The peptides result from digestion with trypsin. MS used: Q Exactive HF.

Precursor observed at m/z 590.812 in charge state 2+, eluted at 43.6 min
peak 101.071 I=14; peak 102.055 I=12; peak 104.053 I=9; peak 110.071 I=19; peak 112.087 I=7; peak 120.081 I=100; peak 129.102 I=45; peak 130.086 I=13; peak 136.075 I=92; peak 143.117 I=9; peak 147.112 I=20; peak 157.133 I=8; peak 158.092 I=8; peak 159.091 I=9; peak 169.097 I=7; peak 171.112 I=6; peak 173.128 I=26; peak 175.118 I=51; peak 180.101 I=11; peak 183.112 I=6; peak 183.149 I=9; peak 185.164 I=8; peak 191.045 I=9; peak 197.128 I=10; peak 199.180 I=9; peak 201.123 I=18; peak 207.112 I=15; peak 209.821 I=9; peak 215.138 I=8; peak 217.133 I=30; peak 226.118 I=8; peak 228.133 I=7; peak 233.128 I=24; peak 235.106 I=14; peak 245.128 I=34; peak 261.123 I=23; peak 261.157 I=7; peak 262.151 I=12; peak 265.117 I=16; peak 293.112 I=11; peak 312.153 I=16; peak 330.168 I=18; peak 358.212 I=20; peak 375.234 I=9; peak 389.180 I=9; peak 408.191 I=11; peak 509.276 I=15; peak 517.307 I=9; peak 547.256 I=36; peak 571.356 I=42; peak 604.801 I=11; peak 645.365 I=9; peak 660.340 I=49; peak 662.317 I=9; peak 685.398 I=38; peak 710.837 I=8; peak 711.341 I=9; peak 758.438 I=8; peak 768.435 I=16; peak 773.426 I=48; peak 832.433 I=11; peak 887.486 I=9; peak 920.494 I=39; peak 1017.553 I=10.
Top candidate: YPFLLSNGNR 0.99
Modified residues: none
Elemental formula: C54H81N15O15
Intensity explained: 54%
Bonds covered: 6 of 9
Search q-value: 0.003
Ions assigned:
- immonium R-NH3, 112.087
- immonium F, 120.081
- immonium Y, 136.075
- y1-NH3, 158.092
- int LS-CO, 173.128
- y1, 175.118
- int LS-H2O, 183.112
- int LS, 201.123
- int PF-CO, 217.133
- a2, 233.128
- int PF, 245.128
- b2, 261.123
- int FL, 261.157
- int PFL, 358.212
- b3, 408.191
- y9++, 509.276
- y5, 547.256
- y6, 660.340
- y7, 773.426
- y8, 920.494
- y9, 1017.553